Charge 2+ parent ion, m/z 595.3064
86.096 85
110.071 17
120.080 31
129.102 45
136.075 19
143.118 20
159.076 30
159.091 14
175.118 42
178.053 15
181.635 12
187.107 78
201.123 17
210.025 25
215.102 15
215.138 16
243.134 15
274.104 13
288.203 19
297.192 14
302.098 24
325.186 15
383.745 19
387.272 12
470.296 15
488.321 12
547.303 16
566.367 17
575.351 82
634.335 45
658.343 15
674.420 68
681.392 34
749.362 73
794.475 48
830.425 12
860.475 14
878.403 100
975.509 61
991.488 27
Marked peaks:
175.118 → y1
288.203 → y2
488.321 → y4
575.351 → y5
674.420 → y6
860.475 → y7
975.509 → y8
215.102 → b2
187.107 → a2
86.096 → imm. L/I
Best hit: DVDE(cam)VSSLLR - strong
Modifications: carbamidomethylation on E4 | Formula: C49H84N14O20 | Bond coverage: 7 of 9 | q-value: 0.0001 | Stretches of unproven order: D1-V2, S7-L8

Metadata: The sample originates from Mus musculus. Experimental condition: material: keratinocytes; genotype: Cre-inducible TurboID-MAP3K1 transgenic. The sample was digested using trypsin. Mass spectrometer Orbitrap Eclipse, fragmentation HCD.